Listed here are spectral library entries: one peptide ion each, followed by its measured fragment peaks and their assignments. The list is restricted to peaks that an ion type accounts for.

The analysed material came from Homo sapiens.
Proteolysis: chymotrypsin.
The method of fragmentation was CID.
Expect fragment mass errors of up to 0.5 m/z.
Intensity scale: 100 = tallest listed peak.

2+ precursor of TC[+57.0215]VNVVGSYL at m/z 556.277
295.2 18 y2
361.2 5 b3
382.2 4 y3
421.2 13 y4-18
439.2 69 y4
440.2 11 y4 M+1
475.2 4 b4
538.3 100 y5
539.3 19 y5 M+1
546.2 3 a5
547.4 41 precursor-18^2
574.3 71 b5
575.2 14 b5 M+1
637.4 4 y6
655.3 3 b6-18
656.3 7 b6-17
673.3 90 b6
674.3 18 b6 M+1
730.3 5 b7
751.4 8 y7
752.3 2 y7 M+1
799.4 11 b8-18
817.3 23 b8
818.3 6 b8 M+1
980.5 20 b9
981.4 7 b9 M+1
How sure: 0.99

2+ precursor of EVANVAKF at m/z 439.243
166.1 35 y1
201.1 4 a2
211.1 4 b2-18
229.2 4 b2
282.2 4 b3-18
294.2 33 y2
325.3 7 y6^2
365.3 52 y3
366.3 5 y3 M+1
396.2 16 b4-18
430.5 100 precursor-18^2
464.3 25 y4
465.3 5 y4 M+1
495.3 56 b5-18
513.3 3 b5
566.3 52 b6-18
578.3 8 y5
584.3 4 b6
649.4 17 y6
650.4 5 y6 M+1
694.4 29 b7-18
712.4 13 b7
How sure: 0.99

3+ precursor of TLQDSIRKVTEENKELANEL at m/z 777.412
521.4 26 b9^2
695.0 25 y12^2
706.2 33 y18^3
733.9 100 b19^3
758.1 23 b13^2
886.7 37 b15^2
937.0 36 y16^2
943.2 73 b16^2
978.7 96 b17^2
994.8 30 y17^2
1035.8 84 b18^2
1058.5 32 y18^2
How sure: 0.99